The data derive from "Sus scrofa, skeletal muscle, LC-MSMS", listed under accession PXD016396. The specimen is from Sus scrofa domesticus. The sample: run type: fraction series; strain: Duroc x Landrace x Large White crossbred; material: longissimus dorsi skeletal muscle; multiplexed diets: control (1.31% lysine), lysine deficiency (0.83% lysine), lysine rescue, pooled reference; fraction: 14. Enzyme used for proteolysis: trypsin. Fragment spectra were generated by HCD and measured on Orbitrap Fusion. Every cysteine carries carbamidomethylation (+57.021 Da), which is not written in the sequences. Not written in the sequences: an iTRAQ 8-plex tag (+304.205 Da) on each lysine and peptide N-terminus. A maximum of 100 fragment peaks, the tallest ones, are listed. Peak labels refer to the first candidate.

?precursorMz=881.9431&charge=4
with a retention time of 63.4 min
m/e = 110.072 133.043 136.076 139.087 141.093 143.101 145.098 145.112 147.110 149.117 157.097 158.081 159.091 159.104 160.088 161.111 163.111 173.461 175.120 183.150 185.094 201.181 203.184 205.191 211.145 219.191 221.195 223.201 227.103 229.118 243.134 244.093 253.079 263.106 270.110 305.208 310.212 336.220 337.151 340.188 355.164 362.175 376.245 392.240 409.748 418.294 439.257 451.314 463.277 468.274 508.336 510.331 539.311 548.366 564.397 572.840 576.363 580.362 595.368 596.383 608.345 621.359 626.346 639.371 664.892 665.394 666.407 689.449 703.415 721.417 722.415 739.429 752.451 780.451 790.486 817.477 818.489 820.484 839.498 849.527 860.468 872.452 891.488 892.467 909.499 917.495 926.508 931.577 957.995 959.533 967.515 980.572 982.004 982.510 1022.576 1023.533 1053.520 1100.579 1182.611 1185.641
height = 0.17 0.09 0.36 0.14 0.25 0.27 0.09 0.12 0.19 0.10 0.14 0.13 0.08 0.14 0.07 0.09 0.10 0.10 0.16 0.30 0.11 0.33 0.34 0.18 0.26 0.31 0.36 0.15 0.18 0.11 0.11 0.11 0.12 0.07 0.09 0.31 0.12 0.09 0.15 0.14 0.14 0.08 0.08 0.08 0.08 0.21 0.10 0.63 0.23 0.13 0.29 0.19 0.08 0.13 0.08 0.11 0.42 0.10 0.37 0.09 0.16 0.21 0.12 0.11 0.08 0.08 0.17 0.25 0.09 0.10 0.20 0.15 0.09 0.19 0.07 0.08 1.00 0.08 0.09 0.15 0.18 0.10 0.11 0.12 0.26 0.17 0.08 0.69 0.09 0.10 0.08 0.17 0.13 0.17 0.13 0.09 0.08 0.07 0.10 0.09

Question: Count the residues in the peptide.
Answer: 27 amino acid residues.

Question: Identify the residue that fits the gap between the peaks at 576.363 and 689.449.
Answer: The interval measures 113.086 and matches leucine or isoleucine (L/I), residue mass 113.084.

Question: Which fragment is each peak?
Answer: 451.314 (y1) | 508.336 (y2) | 595.368 (y3) | 666.407 (y4) | 780.451 (y5) | 909.499 (y6) | 1022.576 (y7) | 1185.641 (y8) | 392.240 (b1) | 463.277 (b2) | 576.363 (b3) | 689.449 (b4) | 818.489 (b5) | 931.577 (b6) | 891.488 (y6-H2O) | 892.467 (y6-NH3) | 548.366 (a3) | 244.093 (internal DAG) | 340.188 (internal EIP) | 133.043 (immonium C(cam)) | 136.076 (immonium Y)

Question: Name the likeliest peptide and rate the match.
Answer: SAILEIPSSTVEDAGQYNCYIENASGK [0.99]

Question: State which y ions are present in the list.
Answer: y1, y2, y3, y4, y5, y6, y7 and y8.

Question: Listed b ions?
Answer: b1, b2, b3, b4, b5 and b6.

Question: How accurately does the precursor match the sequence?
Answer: Error -4.8 ppm vs. calculated m/z 881.9473.

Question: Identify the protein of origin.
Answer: Titin (A0A480SN35), residues 3389 to 3415 (other genes whose proteins hold it: 3).